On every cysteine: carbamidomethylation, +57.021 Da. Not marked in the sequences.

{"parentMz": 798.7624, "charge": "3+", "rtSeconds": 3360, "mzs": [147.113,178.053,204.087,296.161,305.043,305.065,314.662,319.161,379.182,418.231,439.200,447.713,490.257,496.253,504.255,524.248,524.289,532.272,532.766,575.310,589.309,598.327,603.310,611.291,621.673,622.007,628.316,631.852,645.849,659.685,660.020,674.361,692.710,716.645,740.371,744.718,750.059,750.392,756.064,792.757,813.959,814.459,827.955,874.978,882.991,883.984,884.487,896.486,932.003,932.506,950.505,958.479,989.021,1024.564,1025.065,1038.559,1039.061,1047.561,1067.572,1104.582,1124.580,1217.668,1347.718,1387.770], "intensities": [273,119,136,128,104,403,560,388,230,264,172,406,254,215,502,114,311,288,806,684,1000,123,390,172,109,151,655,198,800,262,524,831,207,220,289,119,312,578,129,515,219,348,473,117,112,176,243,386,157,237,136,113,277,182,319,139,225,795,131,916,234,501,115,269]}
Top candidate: RRAEDEHLGILGPPIHANVGDK
Estimated probability: 0.99
Mods: none
Chemical formula: C103H168N34O32
Theoretical neutral mass: 2393.2564 Da
Matched intensity: 68%
Protein: Ceruloplasmin (Cp, Q61147)
Protein positions: 793-814
Observed mass: 2393.265 Da
Order taken from the database: R1-D5, P14-I15, G20-D21
Assignments: 147.113 y1, 314.662 b5^2, 319.161 y3, 379.182 b6^2, 418.231 y4, 439.200 b7-NH3^2, 447.713 b7^2, 504.255 b8^2, 524.248 b9-NH3^2, 532.272 y5, 532.766 b9^2, 589.309 b10^2, 603.310 y6, 611.291 b5-NH3, 628.316 b5, 645.849 b11^2, 674.361 b12^2, 740.371 y7, 792.757 parent-H2O^3, 827.955 b15^2, 874.978 y17-H2O^2, 883.984 y17^2, 884.487 y17^2 iso1, 896.486 b16^2, 932.003 b17^2, 932.506 b17^2 iso1, 950.505 y9, 989.021 b18^2, 1038.559 b19^2, 1039.061 b19^2 iso1, 1047.561 y10, 1104.582 y11, 1124.580 b21^2, 1217.668 y12, 1347.718 b12, 1387.770 y14

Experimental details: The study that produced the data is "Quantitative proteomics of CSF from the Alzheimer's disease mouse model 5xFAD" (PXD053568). Species of origin: Mus musculus. The sample: material: cerebrospinal fluid. The sample was digested using trypsin. Instrument: Q Exactive HF, HCD.